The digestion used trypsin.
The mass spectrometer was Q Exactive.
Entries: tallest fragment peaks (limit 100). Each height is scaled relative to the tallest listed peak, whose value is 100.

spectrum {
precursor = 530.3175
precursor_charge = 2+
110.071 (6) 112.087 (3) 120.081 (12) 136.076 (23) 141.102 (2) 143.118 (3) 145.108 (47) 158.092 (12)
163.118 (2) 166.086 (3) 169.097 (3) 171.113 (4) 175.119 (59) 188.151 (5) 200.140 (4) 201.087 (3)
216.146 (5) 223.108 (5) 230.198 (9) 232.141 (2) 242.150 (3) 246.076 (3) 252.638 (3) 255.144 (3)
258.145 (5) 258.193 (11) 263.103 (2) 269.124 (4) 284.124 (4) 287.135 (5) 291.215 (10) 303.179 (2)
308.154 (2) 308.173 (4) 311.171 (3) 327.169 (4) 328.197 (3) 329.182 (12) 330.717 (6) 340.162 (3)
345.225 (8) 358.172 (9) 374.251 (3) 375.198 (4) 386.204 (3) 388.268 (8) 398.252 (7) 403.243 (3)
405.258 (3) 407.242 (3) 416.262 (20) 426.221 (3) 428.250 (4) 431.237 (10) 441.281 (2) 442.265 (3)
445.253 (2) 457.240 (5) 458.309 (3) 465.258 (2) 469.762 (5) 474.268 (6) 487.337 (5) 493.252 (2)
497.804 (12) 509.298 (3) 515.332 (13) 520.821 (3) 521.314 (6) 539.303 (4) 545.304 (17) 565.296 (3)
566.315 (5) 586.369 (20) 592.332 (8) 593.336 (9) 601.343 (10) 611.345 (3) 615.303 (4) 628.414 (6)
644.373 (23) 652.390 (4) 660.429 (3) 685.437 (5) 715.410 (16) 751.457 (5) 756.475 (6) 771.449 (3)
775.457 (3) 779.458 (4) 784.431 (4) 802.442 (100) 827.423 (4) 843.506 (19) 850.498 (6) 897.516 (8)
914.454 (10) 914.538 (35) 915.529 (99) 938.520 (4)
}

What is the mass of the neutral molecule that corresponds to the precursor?
First m/z − 1.00728, then × 2: 1058.620 Da.

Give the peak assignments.
* 112.087 = imm(R-NH3)
* 143.118 = int AV-CO
* 145.108 = intact tag
* 158.092 = y1-NH3
* 171.113 = int AV
* 175.119 = y1
* 201.087 = int AE
* 230.198 = a1
* 242.150 = int AVA
* 258.145 = int SAV
* 258.193 = b1
* 287.135 = y2-NH3
* 329.182 = int SAVA
* 345.225 = b2
* 358.172 = y3-NH3
* 375.198 = y3
* 388.268 = a3
* 398.252 = b3-H2O
* 416.262 = b3
* 457.240 = y4-NH3
* 474.268 = y4
* 487.337 = a4
* 515.332 = b4
* 521.314 = prec-H2O(2+)
* 545.304 = y5
* 586.369 = b5
* 644.373 = y6
* 685.437 = b6
* 715.410 = y7
* 756.475 = b7
* 784.431 = y8-H2O
* 802.442 = y8

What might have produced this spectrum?
[+144.1021]-ISAVAVAER
Probability: 0.99

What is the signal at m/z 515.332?
The m/z 515.332 peak is b4, meaning the first 4 residues (ISAV), charge 1+.

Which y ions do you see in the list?
y1, y3, y4, y5, y6, y7 and y8.

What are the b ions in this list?
b1, b2, b3, b4, b5, b6 and b7.